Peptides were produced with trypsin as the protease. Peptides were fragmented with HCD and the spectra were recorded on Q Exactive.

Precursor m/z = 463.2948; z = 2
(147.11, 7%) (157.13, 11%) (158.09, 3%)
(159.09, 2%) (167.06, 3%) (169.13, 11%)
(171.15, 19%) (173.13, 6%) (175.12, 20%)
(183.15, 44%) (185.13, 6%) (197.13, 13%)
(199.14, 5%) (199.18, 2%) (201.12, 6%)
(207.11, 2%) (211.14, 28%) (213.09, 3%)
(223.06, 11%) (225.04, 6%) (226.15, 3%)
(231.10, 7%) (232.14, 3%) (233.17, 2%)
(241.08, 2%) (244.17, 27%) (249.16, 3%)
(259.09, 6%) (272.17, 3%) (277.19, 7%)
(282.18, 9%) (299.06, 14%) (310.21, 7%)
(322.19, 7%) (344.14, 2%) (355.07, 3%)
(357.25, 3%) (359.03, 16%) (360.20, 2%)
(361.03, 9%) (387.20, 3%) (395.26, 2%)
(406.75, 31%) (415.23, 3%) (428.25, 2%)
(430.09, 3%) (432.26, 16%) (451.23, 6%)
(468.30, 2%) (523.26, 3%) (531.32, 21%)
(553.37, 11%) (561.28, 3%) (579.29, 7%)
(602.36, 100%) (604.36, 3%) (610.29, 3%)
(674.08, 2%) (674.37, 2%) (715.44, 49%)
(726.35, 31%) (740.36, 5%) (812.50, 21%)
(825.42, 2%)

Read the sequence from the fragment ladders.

The neutral mass is 924.575 Da for the 2+ precursor at m/z 463.2948.

Reading from the C-terminal end, the y series starts at water plus a proton (19.018):
y1 175.12: +156.10 = R
y? 432.26: +257.14 = a gap (could be E + K, or R + T, in either order)
y? 531.32: +99.06 = V
y? 602.36: +71.04 = A
y? 715.44: +113.08 = L/I
y? 812.50: +97.06 = P
MH+ exceeds the last y ion by 113.08, corresponding to L/I

b series, reading in from the N-terminus, initial value a proton (1.007):
b2 211.14: +210.13 = a gap (could be L/I + P, in either order)
b4 395.26: +184.12 = a gap (could be A + L/I, in either order)

That gives LPLAV<gap 257.14>R; these steps do not settle the rest. Each L may be isoleucine.

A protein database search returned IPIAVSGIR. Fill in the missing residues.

257.14 = SGI (calculated 257.138)
The whole peptide comes to 924.576 Da, against 924.575 measured.

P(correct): 99%
Annotation:
- y1 +R, 175.12
- y4 +SGI, 432.26
- y5 +V, 531.32
- y6 +A, 602.36
- y7 +I, 715.44
- y8 +P, 812.50
- y8²⁺, 406.75
- b2 +IP, 211.14
- b4 +IA, 395.26
- y1-NH3, 158.09
- y4-NH3, 415.23
- a2, 183.15
- internal IA-CO, 157.13
- internal IA, 185.13
- internal PIA, 282.18